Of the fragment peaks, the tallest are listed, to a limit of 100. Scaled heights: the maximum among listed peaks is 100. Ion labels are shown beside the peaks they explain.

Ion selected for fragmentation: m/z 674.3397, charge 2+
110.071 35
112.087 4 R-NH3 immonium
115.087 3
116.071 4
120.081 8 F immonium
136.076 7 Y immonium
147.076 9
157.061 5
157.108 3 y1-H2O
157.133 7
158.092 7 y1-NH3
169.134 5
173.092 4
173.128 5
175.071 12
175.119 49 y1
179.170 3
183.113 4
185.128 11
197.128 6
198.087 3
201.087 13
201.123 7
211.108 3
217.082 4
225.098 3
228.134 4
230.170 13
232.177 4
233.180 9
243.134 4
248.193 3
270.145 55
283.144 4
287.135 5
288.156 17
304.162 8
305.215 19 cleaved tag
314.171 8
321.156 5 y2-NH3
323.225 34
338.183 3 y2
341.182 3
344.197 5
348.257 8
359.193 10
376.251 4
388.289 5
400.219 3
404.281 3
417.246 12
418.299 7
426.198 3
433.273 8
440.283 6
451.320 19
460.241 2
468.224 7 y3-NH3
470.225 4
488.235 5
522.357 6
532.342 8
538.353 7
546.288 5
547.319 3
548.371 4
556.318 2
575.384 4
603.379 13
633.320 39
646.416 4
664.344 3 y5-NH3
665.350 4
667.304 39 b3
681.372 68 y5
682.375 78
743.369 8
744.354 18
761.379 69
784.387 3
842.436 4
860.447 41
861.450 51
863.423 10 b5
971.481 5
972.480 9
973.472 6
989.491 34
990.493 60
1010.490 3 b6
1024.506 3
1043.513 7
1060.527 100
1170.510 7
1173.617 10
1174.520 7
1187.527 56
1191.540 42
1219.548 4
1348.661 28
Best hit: (tmtpro)-SC(cam)DPVFYR
P(correct): 90%
Monoisotopic mass: 1346.6614 Da
Explained intensity: 17%
Backbone bonds with an ion: 4 of 7
Neutral mass: 1346.665 Da
Residues whose order the peaks leave open: S1-D3, P4-V5

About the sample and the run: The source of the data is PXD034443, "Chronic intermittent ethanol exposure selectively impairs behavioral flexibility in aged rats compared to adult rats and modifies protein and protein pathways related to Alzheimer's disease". The sample was taken from Rattus norvegicus. Experimental condition: material: hippocampus; time: aged (70 weeks old at start); tmt mix: ethanol gavage and water gavage rats; fraction: 21. Digestion of the proteins employed trypsin. Instrument for these spectra: Q Exactive HF.